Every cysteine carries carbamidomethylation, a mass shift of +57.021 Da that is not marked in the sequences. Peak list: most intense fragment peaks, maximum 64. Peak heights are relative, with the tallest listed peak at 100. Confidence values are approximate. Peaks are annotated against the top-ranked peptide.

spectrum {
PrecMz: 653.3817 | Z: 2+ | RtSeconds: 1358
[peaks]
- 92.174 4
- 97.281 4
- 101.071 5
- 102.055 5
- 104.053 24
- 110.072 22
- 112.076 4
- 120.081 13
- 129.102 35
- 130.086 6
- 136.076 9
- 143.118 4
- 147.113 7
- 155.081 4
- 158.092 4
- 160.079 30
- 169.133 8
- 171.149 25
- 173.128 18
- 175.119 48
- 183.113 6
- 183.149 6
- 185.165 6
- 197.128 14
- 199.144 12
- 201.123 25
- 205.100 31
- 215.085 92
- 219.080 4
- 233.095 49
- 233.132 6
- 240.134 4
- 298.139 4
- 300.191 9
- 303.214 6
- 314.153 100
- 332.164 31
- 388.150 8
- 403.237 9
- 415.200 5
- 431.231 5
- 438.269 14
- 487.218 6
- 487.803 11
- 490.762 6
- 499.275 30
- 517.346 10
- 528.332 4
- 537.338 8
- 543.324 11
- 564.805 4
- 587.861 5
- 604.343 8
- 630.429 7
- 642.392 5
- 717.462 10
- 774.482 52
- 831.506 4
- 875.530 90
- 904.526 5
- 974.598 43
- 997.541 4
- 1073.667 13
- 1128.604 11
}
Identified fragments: {"y1 +R": 175.119, "y2 +K": 303.214, "y4 +TI": 517.346, "y5 +L": 630.429, "y6 +S": 717.462, "y7 +G": 774.482, "y8 +T": 875.530, "y8++": 438.269, "y9 +V": 974.598, "y9++": 487.803, "y10 +V": 1073.667, "y10++": 537.338, "y11++ +T": 587.861, "b2 +MT": 233.095, "b3 +V": 332.164, "b4 +V": 431.231, "y1-NH3": 158.092, "y10-H2O++": 528.332, "b2-H2O": 215.085, "b3-H2O": 314.153, "a2": 205.100, "a4": 403.237, "internal VV-CO": 171.149, "internal TV-CO": 173.128, "internal TV-H2O": 183.113, "internal VV": 199.144, "internal TV": 201.123, "internal TVV": 300.191, "imm M": 104.053}
Call: MTVVTGSLTIKR
Probability: 99%
Modifications: none
Formula: C56H104N16O17S
Share of listed intensity explained: 71%
Backbone bonds with an ion: 10 of 11
Protein: Pyrimidine/purine nucleoside phosphorylase (ppnP, B6ERS6)
Position in protein: 44-55
Taxon: Aliivibrio salmonicida
Residues whose order the peaks leave open: T9-I10

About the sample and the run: Sample species: Aliivibrio salmonicida LFI1238. Cultures in minimal medium with 1% beta-chitin harvested at mid-exponential phase; supernatant, pellet and chitin-bound fractions; BugBuster lysis, TCA precipitation, short SDS-gel cleanup, in-gel trypsin digestion, C18 ZipTip; label-free LC-MS/MS on Q Exactive. Digestion enzyme: trypsin. The instrument was Q Exactive, and the fragmentation method was HCD.